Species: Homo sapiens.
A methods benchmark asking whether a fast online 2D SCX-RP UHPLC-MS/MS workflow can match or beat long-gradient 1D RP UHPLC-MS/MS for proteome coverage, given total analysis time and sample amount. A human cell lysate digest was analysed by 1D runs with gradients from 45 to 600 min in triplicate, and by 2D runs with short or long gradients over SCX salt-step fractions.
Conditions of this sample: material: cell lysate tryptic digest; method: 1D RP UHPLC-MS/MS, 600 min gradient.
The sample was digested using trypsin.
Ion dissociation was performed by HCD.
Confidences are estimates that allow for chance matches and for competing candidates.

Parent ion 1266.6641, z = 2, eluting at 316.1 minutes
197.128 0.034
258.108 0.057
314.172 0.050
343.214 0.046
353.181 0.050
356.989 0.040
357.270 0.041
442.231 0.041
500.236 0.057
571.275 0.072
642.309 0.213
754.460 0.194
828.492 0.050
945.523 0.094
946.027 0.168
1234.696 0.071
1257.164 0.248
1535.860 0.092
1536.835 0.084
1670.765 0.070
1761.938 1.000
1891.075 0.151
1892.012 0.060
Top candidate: EQLEAAKPEPVIEEVDLANLAPR via the M+1 peak
Reliability: 0.90
Modifications: none | Calculated mass: 2530.3279 Da | Bonds covered: 8 of 22 | Observed mass: 2531.314 Da (M+1 peak)
Assignments: 343.214 = y_3, 754.460 = y_7, 1535.860 = y_14, 1761.938 = y_16, 945.523 = y_17(2+), 258.108 = b_2, 500.236 = b_4, 571.275 = b_5, 642.309 = b_6, 353.181 = b_3-H2O, 1257.164 = precursor-H2O(2+), 197.128 = int(PV), 314.172 = int(LEA), 442.231 = int(QLEA), 946.027 = y_17(2+)+i